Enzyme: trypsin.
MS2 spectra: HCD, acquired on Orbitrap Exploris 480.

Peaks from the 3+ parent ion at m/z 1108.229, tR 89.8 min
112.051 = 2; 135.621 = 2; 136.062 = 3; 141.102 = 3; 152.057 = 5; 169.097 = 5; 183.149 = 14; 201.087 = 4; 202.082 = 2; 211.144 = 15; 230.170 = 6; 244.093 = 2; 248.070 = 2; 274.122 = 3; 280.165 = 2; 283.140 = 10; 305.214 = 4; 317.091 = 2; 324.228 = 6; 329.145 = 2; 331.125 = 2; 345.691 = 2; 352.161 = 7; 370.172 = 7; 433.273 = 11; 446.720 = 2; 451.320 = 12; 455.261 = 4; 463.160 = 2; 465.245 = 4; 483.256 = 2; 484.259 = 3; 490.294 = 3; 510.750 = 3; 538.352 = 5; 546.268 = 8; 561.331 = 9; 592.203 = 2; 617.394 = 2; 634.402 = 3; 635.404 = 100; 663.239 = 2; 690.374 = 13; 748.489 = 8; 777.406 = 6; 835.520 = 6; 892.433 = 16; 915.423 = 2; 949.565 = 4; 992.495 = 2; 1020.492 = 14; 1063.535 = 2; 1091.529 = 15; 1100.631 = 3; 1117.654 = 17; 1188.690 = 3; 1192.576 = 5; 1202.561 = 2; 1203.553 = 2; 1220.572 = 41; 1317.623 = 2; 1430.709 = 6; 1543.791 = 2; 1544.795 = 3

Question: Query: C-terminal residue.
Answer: Lysine (K)

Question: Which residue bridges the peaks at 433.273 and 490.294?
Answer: With a residue mass of 57.021, glycine (G) matches the gap of 57.021.

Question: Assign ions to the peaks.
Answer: 451.320 is y1, 538.352 is y2, 635.404 is y3, 748.489 is y4, 835.520 is y5, 949.565 is y6, 1117.654 is y8, 1188.690 is y9, 433.273 is b1, 490.294 is b2, 561.331 is b3, 690.374 is b4, 777.406 is b5, 892.433 is b6, 1020.492 is b7, 1091.529 is b8, 1220.572 is b9, 1317.623 is b10, 1430.709 is b11, 1543.791 is b12, 617.394 is y3-H2O, 1100.631 is y8-NH3, 1202.561 is b9-H2O, 1203.553 is b9-NH3, 992.495 is a7, 1063.535 is a8, 1192.576 is a9, 141.102 is AP-CO internal, 169.097 is AP internal, 183.149 is PI-CO internal, 201.087 is AE internal, 202.082 is NS internal, 211.144 is PI internal, 244.093 is DQ internal, 248.070 is C[Carbamidomethyl]S internal, 274.122 is IC[Carbamidomethyl] internal, 283.140 is PAN internal, 324.228 is PII internal, 329.145 is QAE internal, 331.125 is SDQ internal, 370.172 is PANS internal, 483.256 is PANSL internal, 484.259 is PIIC[Carbamidomethyl] internal, 305.214 is cleaved tag, 1544.795 is b12 iso1

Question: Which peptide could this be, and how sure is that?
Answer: [TMTpro]-QGAESDQAEPIIC[Carbamidomethyl]SSGAEAPANSLPSK[TMTpro]
Confidence in the match: 99%

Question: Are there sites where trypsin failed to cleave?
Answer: No missed sites.